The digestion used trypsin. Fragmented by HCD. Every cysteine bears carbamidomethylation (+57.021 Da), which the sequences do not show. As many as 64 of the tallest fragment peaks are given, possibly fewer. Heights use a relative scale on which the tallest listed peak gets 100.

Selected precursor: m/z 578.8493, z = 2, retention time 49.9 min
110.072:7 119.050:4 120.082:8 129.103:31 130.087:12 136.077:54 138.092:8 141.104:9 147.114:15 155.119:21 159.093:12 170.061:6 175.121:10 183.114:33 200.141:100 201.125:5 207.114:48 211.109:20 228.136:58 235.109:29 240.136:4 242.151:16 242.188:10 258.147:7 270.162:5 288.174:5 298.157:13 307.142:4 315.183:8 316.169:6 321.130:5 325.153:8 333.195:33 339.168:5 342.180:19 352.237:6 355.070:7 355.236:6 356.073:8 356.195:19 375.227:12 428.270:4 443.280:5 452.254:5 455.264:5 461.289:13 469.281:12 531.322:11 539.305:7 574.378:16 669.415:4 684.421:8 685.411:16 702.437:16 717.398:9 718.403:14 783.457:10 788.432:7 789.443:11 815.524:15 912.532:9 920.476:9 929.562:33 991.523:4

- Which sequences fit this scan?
  NLNIQLKWK (confidence 99%)

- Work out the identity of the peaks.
  y1-H2O = 129.103, y1-NH3 = 130.087, y1 = 147.114, imm(W) = 159.093, a2 = 200.141, b2-NH3 = 211.109, b2 = 228.136, int IQ = 242.151, int LK = 242.188, y2-H2O = 315.183, y2-NH3 = 316.169, b3-NH3 = 325.153, y2 = 333.195, b3 = 342.180, int IQL = 355.236, int NIQ = 356.195, int LKW = 428.270, y3-H2O = 443.280, b4 = 455.264, y3 = 461.289, int LNIQ = 469.281, y4 = 574.378, y5-NH3 = 685.411, y5 = 702.437, y6 = 815.524, y7-NH3 = 912.532, y7 = 929.562

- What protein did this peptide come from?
  GPI-anchor transamidase component PIGT (PIGT, Q969N2), residues 331 to 339.

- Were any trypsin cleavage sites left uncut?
  1, after K7.

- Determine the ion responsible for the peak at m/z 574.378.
  The ion y4 gives the peak at m/z 574.378; it corresponds to the last 4 residues (LKWK), charge 1+.

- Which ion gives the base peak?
  m/z 200.141 is labelled a2, which refers to the first 2 residues (NL), charge 1+, minus CO.